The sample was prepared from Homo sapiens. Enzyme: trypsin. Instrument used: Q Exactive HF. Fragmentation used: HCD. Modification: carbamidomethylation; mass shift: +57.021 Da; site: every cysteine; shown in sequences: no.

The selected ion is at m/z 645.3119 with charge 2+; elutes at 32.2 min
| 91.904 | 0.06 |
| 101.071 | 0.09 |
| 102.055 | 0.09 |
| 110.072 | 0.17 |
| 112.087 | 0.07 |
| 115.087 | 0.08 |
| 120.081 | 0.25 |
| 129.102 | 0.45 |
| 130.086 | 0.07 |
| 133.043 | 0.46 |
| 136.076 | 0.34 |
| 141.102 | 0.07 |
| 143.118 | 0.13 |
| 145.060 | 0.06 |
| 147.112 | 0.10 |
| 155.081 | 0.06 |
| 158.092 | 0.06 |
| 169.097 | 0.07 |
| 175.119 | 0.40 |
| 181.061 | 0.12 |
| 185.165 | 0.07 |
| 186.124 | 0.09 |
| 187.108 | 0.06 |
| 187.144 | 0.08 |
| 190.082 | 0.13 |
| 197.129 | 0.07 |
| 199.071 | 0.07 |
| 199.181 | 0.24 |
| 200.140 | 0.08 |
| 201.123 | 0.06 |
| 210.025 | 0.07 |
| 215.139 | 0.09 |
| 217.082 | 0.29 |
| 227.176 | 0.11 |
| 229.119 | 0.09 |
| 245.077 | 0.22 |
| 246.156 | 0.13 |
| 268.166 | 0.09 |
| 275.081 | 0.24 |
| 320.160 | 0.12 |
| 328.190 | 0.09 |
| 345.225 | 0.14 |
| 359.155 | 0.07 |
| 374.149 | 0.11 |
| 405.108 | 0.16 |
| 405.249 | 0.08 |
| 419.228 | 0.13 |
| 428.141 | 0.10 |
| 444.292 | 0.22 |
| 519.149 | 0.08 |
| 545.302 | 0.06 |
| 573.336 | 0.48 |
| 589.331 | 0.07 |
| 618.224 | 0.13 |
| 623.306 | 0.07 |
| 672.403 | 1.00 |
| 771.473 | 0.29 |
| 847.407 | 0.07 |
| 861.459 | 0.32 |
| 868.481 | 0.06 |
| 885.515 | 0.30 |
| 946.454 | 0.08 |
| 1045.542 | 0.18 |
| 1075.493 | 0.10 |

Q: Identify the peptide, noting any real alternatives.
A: DECNVVEVVAR, almost certain, 99%

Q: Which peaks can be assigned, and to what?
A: 175.119 = y1+ | 246.156 = y2+ | 345.225 = y3+ | 444.292 = y4+ | 573.336 = y5+ | 672.403 = y6+ | 771.473 = y7+ | 885.515 = y8+ | 1045.542 = y9+ | 245.077 = b2+ | 405.108 = b3+ | 519.149 = b4+ | 618.224 = b5+ | 158.092 = y1-NH3+ | 328.190 = y6-NH3++ | 868.481 = y8-NH3+ | 217.082 = a2+ | 201.123 = VE-CO internal | 229.119 = VE internal | 275.081 = CN internal | 374.149 = CNV internal | 102.055 = imm. E | 112.087 = imm. R-NH3 | 133.043 = imm. C(cam)

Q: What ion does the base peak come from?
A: m/z 672.403 is identified as y6+, representing the last 6 residues (VEVVAR), charge 1+.

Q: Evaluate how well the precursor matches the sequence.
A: We calculate m/z 645.3114, so the error is +0.8 ppm.